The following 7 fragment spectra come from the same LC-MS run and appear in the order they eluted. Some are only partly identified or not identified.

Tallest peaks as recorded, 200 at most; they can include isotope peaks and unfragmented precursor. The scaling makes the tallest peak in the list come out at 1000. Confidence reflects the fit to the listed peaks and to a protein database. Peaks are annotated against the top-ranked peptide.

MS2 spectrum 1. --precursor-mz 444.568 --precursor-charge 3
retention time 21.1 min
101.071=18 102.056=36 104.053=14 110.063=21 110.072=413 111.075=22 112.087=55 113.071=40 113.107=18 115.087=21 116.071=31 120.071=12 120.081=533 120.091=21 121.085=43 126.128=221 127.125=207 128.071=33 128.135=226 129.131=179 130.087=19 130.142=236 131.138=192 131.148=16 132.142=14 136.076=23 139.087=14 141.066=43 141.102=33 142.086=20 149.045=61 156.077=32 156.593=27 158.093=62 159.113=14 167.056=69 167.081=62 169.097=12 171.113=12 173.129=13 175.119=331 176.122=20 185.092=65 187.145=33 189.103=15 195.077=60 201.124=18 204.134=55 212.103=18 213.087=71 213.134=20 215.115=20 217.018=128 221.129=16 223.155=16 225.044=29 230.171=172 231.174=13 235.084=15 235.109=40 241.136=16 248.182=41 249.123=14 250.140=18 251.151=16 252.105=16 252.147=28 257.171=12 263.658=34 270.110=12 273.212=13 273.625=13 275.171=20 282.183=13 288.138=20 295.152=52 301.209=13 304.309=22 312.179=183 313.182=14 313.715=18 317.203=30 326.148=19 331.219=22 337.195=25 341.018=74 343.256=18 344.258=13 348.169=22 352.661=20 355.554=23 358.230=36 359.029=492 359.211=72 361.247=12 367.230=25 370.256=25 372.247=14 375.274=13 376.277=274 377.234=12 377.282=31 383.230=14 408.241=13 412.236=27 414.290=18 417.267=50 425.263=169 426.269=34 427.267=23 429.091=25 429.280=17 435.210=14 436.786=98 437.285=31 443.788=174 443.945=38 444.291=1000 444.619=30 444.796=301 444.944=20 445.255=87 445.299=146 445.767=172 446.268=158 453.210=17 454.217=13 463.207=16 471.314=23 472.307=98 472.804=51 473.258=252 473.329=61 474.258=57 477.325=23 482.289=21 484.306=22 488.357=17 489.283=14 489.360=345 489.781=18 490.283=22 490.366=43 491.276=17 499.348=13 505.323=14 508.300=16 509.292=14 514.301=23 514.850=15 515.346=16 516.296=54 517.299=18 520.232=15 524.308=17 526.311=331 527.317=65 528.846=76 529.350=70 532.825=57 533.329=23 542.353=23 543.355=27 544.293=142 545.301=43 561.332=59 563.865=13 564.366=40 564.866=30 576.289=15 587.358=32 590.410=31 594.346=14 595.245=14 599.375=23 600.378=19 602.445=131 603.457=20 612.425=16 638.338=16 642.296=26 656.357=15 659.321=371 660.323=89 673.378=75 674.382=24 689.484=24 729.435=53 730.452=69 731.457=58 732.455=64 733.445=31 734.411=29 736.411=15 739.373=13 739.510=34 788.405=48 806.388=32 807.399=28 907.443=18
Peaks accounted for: 102.056 imm. E, 110.072 imm. H, 111.075 imm. H M+1, 112.087 imm. R-NH3, 120.081 imm. F, 121.085 imm. F M+1, 126.128 reporter, 127.125 reporter, 128.135 reporter, 129.131 reporter, 130.142 reporter, 131.138 reporter, 131.148 reporter, 132.142 reporter M+1, 156.593 y2²⁺, 158.093 y1-NH3, 175.119 y1, 176.122 y1 M+1, 213.134 y3²⁺, 221.129 int. FT-CO, 223.155 int. IH-CO, 230.171 intact tag, 231.174 intact tag M+1, 249.123 int. FT, 251.151 int. IH, 263.658 y4²⁺, 295.152 y2-NH3, 312.179 y2, 313.182 y2 M+1, 331.219 a1, 337.195 y5²⁺, 359.211 b1, 408.241 y3-NH3, 425.263 y3, 426.269 y3 M+1, 473.258 b2, 474.258 b2 M+1, 508.300 y4-H2O, 516.296 a3, 517.299 a3 M+1, 526.311 y4, 527.317 y4 M+1, 544.293 b3, 545.301 b3 M+1, 642.296 b4-NH3, 656.357 y5-NH3, 659.321 b4, 660.323 b4 M+1, 673.378 y5, 674.382 y5 M+1, 788.405 y6, 806.388 b5, 807.399 b5 M+1, 907.443 b6
Proposed peptide: (+229.16)-ENAN(+0.98)FTIHR [secure]
Mods: a TMT 6/10/11-plex tag on the N-terminus and deamidation on N4; Explained intensity: 43%; Residues whose order the peaks leave open: none

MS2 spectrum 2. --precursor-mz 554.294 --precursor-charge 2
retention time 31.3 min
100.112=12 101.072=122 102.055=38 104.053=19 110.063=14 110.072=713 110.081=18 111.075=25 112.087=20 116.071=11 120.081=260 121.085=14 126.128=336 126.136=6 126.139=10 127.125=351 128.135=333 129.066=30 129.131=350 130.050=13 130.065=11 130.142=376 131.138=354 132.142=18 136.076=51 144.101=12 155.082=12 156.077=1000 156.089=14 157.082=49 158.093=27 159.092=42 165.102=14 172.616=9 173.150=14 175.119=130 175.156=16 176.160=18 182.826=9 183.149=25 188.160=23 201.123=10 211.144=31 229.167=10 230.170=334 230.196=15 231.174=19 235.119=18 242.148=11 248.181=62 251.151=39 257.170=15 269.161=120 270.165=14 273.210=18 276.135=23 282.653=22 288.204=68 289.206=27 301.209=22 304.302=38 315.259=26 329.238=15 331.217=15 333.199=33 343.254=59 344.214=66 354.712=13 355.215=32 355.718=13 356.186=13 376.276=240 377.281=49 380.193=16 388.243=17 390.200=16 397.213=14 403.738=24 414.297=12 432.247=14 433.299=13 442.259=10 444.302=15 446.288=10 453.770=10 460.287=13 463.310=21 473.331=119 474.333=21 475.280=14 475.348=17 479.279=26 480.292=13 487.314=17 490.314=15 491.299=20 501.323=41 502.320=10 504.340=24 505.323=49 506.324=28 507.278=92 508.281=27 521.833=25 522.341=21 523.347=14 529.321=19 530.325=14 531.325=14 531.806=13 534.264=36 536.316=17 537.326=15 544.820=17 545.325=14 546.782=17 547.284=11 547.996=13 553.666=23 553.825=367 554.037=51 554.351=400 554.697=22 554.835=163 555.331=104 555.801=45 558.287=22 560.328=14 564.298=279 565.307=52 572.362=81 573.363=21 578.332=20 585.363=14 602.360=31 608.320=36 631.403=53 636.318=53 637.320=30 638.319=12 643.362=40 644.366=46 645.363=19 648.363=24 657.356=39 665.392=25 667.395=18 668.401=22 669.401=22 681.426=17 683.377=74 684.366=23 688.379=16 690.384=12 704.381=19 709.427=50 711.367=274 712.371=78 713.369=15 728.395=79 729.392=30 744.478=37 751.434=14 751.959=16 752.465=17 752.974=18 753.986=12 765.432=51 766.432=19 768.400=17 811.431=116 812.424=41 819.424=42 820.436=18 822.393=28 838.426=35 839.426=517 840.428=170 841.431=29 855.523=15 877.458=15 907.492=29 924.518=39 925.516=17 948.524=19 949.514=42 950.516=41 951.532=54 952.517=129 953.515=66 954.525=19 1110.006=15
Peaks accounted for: 101.072 imm. Q, 110.072 imm. H, 111.075 imm. H M+1, 120.081 imm. F, 121.085 imm. F M+1, 126.128 reporter, 126.136 reporter, 127.125 reporter, 128.135 reporter, 129.131 reporter, 130.142 reporter, 131.138 reporter, 132.142 reporter M+1, 136.076 imm. Y, 156.077 y1, 157.082 y1 M+1, 230.170 intact tag, 231.174 intact tag M+1, 242.148 int. QI, 251.151 y2-H2O, 269.161 y2, 270.165 y2 M+1, 276.135 int. FQ, 344.214 b1, 380.193 y3-NH3, 479.279 a2, 507.278 b2, 508.281 b2 M+1, 564.298 b3, 565.307 b3 M+1, 683.377 a4, 711.367 b4, 712.371 b4 M+1, 713.369 b4 M+2, 811.431 a5, 822.393 b5-NH3, 839.426 b5, 840.428 b5 M+1, 841.431 b5 M+2, 924.518 a6, 925.516 a6 M+1, 952.517 b6, 953.515 b6 M+1, 954.525 b6 M+2
Proposed peptide: (+229.16)-NYGFQIH [probable]
Mods: a TMT 6/10/11-plex tag on the N-terminus; Explained intensity: 59%; Residues whose order the peaks leave open: none

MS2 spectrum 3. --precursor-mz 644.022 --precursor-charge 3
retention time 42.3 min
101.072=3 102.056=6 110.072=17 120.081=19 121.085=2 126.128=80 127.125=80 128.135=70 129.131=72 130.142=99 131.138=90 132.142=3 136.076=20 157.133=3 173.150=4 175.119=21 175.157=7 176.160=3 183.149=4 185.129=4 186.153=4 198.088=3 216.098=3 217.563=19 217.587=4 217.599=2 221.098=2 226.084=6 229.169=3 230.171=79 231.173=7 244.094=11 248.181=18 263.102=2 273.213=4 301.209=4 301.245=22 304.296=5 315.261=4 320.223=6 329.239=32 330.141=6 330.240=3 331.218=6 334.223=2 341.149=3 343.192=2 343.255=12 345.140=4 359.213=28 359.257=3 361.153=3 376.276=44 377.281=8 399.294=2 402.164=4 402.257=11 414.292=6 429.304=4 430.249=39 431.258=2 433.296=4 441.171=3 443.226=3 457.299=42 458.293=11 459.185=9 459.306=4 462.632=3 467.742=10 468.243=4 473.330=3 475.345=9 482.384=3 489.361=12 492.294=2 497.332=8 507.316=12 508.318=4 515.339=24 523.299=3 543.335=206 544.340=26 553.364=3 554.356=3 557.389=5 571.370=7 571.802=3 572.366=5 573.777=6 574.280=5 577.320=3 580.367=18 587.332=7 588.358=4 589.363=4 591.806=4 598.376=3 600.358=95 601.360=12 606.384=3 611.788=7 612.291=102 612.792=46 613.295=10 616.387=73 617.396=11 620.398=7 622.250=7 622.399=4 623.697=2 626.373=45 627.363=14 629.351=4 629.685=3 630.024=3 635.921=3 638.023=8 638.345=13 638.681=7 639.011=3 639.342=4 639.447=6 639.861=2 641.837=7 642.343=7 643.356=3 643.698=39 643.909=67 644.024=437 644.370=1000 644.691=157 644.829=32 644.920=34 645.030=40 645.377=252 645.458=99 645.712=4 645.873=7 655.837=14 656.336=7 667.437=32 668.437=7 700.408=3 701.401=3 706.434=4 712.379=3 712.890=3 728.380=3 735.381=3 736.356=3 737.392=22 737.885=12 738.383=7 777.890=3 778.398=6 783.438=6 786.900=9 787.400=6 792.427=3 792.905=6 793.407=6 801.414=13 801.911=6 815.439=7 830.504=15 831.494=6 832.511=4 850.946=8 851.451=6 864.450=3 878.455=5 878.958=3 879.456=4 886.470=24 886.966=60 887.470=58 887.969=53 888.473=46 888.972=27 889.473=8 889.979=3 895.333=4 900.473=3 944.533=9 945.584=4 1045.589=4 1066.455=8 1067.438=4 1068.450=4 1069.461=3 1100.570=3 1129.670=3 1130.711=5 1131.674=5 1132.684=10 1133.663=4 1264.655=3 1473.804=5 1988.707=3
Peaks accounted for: 101.072 imm. Q, 126.128 reporter, 127.125 reporter, 128.135 reporter, 129.131 reporter, 130.142 reporter, 131.138 reporter, 132.142 reporter M+1, 136.076 imm. Y, 230.171 intact tag, 231.173 intact tag M+1, 301.245 a1, 329.239 b1, 330.240 b1 M+1, 376.276 y1, 377.281 y1 M+1, 429.304 a2, 457.299 b2, 507.316 y2, 508.318 y2 M+1, 554.356 b3, 620.398 y3, 638.023 precursor-H2O³⁺, 638.345 precursor-NH3³⁺, 638.681 precursor-NH3³⁺ M+1, 639.011 precursor-NH3³⁺ M+2, 639.342 precursor-NH3³⁺ M+3, 644.024 precursor³⁺, 667.437 b4, 668.437 b4 M+1, 728.380 y11-H2O²⁺, 737.392 y11²⁺, 792.905 y12-NH3²⁺, 793.407 y12-NH3²⁺ M+1, 801.414 y12²⁺, 801.911 y12²⁺ M+1, 830.504 b5, 944.533 b7, 1045.589 b8, 1100.570 y8
Proposed peptide: (+229.16)-VQPIYGGTNEIMK(+229.16) with a sodium ion in place of a proton (+21.982 Da) (unlocalised) [probable]

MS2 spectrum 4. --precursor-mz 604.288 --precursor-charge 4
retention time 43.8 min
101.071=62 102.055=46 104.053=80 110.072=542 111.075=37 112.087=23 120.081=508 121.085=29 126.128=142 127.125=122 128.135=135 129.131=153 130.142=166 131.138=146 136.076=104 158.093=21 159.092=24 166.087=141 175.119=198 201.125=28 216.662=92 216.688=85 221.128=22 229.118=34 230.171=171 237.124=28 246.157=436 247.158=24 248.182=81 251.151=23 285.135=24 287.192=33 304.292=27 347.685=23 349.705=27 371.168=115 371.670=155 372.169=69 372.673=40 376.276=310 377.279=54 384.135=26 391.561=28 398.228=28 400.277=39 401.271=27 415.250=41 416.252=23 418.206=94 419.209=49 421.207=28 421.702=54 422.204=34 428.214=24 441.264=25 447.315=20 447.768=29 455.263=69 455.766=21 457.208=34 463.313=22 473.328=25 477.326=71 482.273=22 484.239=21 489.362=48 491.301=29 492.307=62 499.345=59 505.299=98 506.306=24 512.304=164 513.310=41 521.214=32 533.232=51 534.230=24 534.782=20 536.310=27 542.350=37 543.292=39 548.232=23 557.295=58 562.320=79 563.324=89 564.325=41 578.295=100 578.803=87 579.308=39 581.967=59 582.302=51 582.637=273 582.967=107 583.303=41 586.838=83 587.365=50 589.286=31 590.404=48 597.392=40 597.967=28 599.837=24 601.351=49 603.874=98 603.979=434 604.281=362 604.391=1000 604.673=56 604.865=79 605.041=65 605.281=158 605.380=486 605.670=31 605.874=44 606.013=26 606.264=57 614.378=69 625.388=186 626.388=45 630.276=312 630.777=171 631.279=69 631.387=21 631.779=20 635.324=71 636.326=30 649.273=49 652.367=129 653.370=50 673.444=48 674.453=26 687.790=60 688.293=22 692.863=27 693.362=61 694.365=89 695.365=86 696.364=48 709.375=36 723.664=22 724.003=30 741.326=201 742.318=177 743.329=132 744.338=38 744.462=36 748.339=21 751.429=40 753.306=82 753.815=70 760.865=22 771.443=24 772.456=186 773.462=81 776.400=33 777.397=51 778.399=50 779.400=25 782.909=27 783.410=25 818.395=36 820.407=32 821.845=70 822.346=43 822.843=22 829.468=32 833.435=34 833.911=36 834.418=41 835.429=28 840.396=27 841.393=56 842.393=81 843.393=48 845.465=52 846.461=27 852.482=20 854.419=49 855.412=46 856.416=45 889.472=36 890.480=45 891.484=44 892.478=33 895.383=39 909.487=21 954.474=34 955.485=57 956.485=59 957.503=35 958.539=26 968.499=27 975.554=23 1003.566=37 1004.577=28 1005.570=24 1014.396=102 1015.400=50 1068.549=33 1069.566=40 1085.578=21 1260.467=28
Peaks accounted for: 101.071 imm. Q, 104.053 imm. M, 110.072 imm. H, 111.075 imm. H M+1, 112.087 imm. R-NH3, 120.081 imm. F, 121.085 imm. F M+1, 126.128 reporter, 127.125 reporter, 128.135 reporter, 129.131 reporter, 130.142 reporter, 131.138 reporter, 158.093 y1-NH3, 175.119 y1, 230.171 intact tag, 246.157 y2, 247.158 y2 M+1, 287.192 b1, 455.263 b6²⁺, 455.766 b6²⁺ M+1, 512.304 b3, 513.310 b3 M+1, 521.214 y4, 548.232 y14³⁺, 589.286 b8²⁺, 597.392 a4, 625.388 b4, 626.388 b4 M+1, 649.273 y5, 687.790 y12²⁺, 688.293 y12²⁺ M+1, 744.462 a5, 748.339 y6, 753.306 y13²⁺, 772.456 b5, 773.462 b5 M+1, 821.845 y14²⁺, 822.346 y14²⁺ M+1, 822.843 y14²⁺ M+2, 895.383 y15²⁺
Proposed peptide: (+229.16)-GPQLFHMDPSGTFVQC(+57.02)DAR + a sodium ion in place of a proton (+21.982 Da) (site open) [probable]

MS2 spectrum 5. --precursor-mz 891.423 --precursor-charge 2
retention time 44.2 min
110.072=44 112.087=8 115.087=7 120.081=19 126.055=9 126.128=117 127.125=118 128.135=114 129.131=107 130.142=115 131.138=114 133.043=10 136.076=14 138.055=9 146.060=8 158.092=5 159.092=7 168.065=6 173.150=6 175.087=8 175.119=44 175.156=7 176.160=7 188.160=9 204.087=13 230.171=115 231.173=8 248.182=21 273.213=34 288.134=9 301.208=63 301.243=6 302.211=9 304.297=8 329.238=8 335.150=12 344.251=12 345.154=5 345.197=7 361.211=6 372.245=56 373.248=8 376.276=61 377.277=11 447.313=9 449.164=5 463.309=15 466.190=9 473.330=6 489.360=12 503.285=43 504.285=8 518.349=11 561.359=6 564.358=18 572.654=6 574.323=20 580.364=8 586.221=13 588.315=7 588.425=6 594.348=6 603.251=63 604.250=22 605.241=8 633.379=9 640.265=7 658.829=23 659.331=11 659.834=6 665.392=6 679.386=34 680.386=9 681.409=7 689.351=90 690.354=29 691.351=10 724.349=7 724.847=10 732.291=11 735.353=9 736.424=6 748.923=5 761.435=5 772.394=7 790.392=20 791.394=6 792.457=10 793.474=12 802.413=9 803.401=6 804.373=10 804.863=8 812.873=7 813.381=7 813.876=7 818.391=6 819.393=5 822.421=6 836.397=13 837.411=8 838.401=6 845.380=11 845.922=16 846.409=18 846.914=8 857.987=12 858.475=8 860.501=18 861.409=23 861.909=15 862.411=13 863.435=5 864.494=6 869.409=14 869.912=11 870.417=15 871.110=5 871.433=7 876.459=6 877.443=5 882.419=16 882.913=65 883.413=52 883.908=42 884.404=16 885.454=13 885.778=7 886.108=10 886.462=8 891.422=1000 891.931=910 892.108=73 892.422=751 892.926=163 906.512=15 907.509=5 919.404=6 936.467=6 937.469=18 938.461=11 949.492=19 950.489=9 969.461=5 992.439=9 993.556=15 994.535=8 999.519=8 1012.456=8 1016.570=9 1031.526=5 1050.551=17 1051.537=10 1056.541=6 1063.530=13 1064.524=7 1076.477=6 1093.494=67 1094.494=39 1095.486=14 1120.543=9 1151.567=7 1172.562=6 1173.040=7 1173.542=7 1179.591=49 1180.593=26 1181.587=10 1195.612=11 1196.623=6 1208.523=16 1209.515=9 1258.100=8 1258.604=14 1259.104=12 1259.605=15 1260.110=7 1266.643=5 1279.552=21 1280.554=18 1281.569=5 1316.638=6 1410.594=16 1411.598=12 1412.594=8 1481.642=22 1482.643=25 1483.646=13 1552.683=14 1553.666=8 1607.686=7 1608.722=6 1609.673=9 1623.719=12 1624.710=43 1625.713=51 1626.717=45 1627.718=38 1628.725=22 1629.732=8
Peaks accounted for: 110.072 imm. H, 112.087 imm. R-NH3, 120.081 imm. F, 126.128 reporter, 127.125 reporter, 128.135 reporter, 129.131 reporter, 130.142 reporter, 131.138 reporter, 133.043 imm. C(cam), 158.092 y1-NH3, 175.119 y1, 230.171 intact tag, 231.173 intact tag M+1, 273.213 a1, 301.208 b1, 302.211 b1 M+1, 335.150 y2, 344.251 a2, 372.245 b2, 373.248 b2 M+1, 449.164 y3-NH3, 466.190 y3, 503.285 b3, 504.285 b3 M+1, 574.323 b4, 586.221 y4-NH3, 603.251 y4, 604.250 y4 M+1, 658.829 b10²⁺, 659.331 b10²⁺ M+1, 659.834 b10²⁺ M+2, 689.351 b5, 690.354 b5 M+1, 691.351 b5 M+2, 724.349 b11²⁺, 724.847 b11²⁺ M+1, 732.291 y5, 772.394 b6-H2O, 790.392 b6, 791.394 b6 M+1, 804.373 b12²⁺, 845.380 y6, 882.419 precursor-H2O²⁺, 882.913 precursor-NH3²⁺, 883.413 precursor-NH3²⁺ M+1, 883.908 precursor-NH3²⁺ M+2, 884.404 precursor-NH3²⁺ M+3, 891.422 precursor²⁺, 891.931 precursor²⁺ M+1, 937.469 b7, 992.439 y7, 1050.551 b8, 1076.477 y8-NH3, 1093.494 y8, 1094.494 y8 M+1, 1179.591 b9, 1180.593 b9 M+1, 1181.587 b9 M+2, 1208.523 y9, 1279.552 y10, 1280.554 y10 M+1, 1316.638 b10, 1410.594 y11, 1411.598 y11 M+1, 1412.594 y11 M+2, 1481.642 y12, 1482.643 y12 M+1, 1483.646 y12 M+2
Proposed peptide: (+229.16)-AAMADTFLEHMC(+57.02)R [secure]
Mods: a TMT 6/10/11-plex tag on the N-terminus and carbamidomethylation on C12; Explained intensity: 63%; Residues whose order the peaks leave open: none

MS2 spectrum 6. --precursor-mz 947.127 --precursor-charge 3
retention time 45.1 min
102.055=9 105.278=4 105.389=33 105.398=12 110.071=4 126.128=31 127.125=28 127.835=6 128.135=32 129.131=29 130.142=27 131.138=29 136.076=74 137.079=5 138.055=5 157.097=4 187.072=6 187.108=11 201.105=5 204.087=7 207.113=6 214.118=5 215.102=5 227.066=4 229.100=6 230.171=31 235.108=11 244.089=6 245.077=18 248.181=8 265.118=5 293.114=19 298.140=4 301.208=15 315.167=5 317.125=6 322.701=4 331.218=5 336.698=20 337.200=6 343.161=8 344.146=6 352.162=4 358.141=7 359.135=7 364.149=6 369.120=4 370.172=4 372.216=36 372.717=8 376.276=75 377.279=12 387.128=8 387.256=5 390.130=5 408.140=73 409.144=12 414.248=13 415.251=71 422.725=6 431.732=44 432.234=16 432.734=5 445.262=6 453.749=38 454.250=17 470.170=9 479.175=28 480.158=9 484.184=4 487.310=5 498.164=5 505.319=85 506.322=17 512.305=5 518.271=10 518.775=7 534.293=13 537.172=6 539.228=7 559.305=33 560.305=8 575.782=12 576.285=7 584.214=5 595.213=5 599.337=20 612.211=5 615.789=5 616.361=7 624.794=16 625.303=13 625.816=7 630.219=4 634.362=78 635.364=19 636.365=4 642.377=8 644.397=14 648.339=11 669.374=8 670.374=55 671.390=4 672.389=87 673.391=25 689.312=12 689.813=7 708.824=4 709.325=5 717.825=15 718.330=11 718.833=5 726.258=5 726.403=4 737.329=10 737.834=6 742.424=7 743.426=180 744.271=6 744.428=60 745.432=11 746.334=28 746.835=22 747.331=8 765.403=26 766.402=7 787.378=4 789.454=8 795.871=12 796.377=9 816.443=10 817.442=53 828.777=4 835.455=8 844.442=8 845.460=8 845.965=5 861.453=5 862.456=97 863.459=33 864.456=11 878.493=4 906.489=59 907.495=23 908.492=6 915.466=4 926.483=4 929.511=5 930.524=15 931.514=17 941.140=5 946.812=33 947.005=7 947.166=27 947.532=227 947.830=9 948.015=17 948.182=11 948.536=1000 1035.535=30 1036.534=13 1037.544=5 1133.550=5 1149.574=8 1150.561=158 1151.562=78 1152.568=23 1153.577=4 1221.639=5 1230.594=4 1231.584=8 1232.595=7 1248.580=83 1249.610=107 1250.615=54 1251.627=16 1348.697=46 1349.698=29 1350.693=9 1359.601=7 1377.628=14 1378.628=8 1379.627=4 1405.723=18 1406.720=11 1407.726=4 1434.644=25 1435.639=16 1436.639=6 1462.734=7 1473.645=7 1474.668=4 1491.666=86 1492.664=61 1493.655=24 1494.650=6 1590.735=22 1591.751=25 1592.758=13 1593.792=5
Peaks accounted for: 102.055 imm. E, 126.128 reporter, 127.125 reporter, 128.135 reporter, 129.131 reporter, 130.142 reporter, 131.138 reporter, 136.076 imm. Y, 137.079 imm. Y M+1, 157.097 int. VG, 187.072 int. GE, 187.108 int. DV-CO, 201.105 int. PM-CO, 207.113 int. AY-CO, 214.118 int. VGG, 215.102 int. DV, 227.066 int. ED-H2O, 229.100 int. PM, 230.171 intact tag, 235.108 int. AY, 245.077 int. ED, 265.118 int. YE-CO, 293.114 int. YE, 331.218 b1, 343.161 int. VGGE, 344.146 int. EDV, 358.141 int. PME, 364.149 int. AYE, 369.120 int. DW(+15.99)S(-18.01)-H2O, 376.276 y1, 377.279 y1 M+1, 387.128 int. DW(+15.99)S(-18.01), 390.130 int. YED-H2O, 408.140 int. YED, 409.144 int. YED M+1, 422.725 y5-H2O²⁺, 431.732 y5²⁺, 432.234 y5²⁺ M+1, 432.734 y5²⁺ M+2, 445.262 b2, 479.175 int. AYED, 484.184 int. DW(+15.99)S(-18.01)P, 487.310 y2-H2O, 505.319 y2, 506.322 y2 M+1, 559.305 b3, 560.305 b3 M+1, 615.789 y8-H2O²⁺, 624.794 y8²⁺, 634.362 y3, 635.364 y3 M+1, 636.365 y3 M+2, 644.397 a4, 672.389 b4, 673.391 b4 M+1, 689.312 y9²⁺, 689.813 y9²⁺ M+1, 708.824 y10-H2O²⁺, 709.325 y10-H2O²⁺ M+1, 717.825 y10²⁺, 718.330 y10²⁺ M+1, 718.833 y10²⁺ M+2, 726.403 b5-NH3, 737.329 y11-H2O²⁺, 737.834 y11-H2O²⁺ M+1, 743.426 b5, 744.428 b5 M+1, 745.432 b5 M+2, 746.334 y11²⁺, 746.835 y11²⁺ M+1, 747.331 y11²⁺ M+2, 765.403 y4, 766.402 y4 M+1, 795.871 y12²⁺, 796.377 y12²⁺ M+1, 844.442 y5-H2O, 862.456 y5, 863.459 y5 M+1, 864.456 y5 M+2, 878.493 a6, 906.489 b6, 907.495 b6 M+1, 908.492 b6 M+2, 1035.535 b7, 1036.534 b7 M+1, 1037.544 b7 M+2, 1133.550 y7, 1150.561 b8, 1151.562 b8 M+1, 1152.568 b8 M+2, 1153.577 b8 M+3, 1248.580 y8, 1348.697 b10, 1349.698 b10 M+1, 1350.693 b10 M+2, 1359.601 y9-H2O, 1377.628 y9, 1378.628 y9 M+1, 1379.627 y9 M+2, 1405.723 b11, 1406.720 b11 M+1, 1407.726 b11 M+2, 1434.644 y10, 1435.639 y10 M+1, 1436.639 y10 M+2, 1462.734 b12, 1473.645 y11-H2O, 1491.666 y11, 1492.664 y11 M+1, 1493.655 y11 M+2, 1494.650 y11 M+3, 1590.735 y12, 1591.751 y12 M+1, 1592.758 y12 M+2
Proposed peptide: (+229.16)-TNNIAYEDVVGGEDW(+15.99)S(-18.01)PMEEK(+229.16) [probable]
Mods: a TMT 6/10/11-plex tag on the N-terminus, oxidation on W15, dehydration on S16 and a TMT 6/10/11-plex tag on K21; Explained intensity: 53%; Residues whose order the peaks leave open: W15-S16

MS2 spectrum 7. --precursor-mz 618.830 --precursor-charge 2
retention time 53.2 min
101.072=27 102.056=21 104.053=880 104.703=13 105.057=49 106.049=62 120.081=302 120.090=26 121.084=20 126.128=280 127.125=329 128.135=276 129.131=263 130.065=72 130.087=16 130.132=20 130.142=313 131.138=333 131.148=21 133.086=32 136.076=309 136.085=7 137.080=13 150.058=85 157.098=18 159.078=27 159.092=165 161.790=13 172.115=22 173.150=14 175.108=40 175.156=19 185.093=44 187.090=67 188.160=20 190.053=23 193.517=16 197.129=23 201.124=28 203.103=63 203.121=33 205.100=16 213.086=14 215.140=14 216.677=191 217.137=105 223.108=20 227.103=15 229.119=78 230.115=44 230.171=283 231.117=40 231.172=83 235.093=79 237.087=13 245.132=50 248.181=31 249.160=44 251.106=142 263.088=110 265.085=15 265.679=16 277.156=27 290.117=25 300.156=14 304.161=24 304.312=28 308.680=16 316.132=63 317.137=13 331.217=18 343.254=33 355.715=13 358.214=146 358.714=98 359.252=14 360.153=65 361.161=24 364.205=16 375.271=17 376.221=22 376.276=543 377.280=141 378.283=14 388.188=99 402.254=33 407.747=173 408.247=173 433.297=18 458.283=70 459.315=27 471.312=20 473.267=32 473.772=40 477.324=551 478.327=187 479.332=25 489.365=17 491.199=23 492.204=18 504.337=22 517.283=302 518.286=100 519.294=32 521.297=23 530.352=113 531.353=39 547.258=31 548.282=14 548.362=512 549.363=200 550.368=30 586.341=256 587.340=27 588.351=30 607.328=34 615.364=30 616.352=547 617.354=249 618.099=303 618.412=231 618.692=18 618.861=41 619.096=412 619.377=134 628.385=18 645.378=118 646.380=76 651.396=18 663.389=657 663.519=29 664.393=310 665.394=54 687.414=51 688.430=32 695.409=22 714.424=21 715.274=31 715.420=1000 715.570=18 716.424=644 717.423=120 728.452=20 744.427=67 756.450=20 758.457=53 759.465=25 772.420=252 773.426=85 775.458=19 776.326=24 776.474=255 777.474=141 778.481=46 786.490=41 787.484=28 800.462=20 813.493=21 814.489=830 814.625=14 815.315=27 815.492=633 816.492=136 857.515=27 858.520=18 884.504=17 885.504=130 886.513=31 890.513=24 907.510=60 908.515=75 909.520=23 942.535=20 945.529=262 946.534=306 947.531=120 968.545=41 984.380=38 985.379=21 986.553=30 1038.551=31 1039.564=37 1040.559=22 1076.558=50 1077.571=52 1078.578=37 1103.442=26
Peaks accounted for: 101.072 imm. Q, 104.053 imm. M, 105.057 imm. M M+1, 126.128 reporter, 127.125 reporter, 128.135 reporter, 129.131 reporter, 130.132 reporter, 130.142 reporter, 131.138 reporter, 131.148 reporter, 150.058 y1, 159.092 imm. W, 230.171 intact tag, 231.172 intact tag M+1, 251.106 y2, 343.254 b1, 458.283 b2, 586.341 b3, 587.340 b3 M+1, 744.427 a4, 772.420 b4, 773.426 b4 M+1, 857.515 a5, 858.520 a5 M+1, 885.504 b5, 886.513 b5 M+1, 968.545 b6-H2O, 986.553 b6
Proposed peptide: (+229.16)-LDQWLTTM [favoured]

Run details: The sample is from Rattus norvegicus. Protease for the digest: trypsin. How were the spectra acquired? On Q Exactive HF, using HCD.